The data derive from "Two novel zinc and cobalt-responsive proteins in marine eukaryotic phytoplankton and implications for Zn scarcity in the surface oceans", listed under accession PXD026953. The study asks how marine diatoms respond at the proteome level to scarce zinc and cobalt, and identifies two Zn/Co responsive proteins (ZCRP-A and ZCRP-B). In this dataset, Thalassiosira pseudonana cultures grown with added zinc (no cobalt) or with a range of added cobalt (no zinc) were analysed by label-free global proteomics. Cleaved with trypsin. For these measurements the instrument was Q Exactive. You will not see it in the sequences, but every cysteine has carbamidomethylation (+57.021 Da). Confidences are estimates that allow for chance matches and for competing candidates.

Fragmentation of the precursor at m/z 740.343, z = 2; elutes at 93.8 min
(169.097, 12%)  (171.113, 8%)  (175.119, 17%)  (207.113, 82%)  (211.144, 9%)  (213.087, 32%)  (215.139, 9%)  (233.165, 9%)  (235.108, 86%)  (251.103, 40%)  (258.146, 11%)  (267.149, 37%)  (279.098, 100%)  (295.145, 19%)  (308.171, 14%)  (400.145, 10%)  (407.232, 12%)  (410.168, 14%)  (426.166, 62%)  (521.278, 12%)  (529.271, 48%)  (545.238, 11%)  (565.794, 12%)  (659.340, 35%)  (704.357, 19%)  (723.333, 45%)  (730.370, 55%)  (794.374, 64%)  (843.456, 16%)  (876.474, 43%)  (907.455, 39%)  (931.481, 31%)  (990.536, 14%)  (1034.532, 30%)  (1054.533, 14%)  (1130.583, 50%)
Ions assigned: 407.232 = y3+, 521.278 = y4+, 723.333 = y6+, 794.374 = y7+, 907.455 = y8+, 1054.533 = y9+, 279.098 = b2+, 426.166 = b3+, 659.340 = y6-CH4SO+, 730.370 = y7-CH4SO+, 843.456 = y8-CH4SO+, 251.103 = a2+, 410.168 = internal DFF
Likeliest peptide: YDFFLASDNM[+15.9949]IK - 99%
Elemental formula: C68H98N14O21S
Theoretical neutral mass: 1478.6752 Da
Cleavages seen: 7 of 11
Observed mass: 1478.671 Da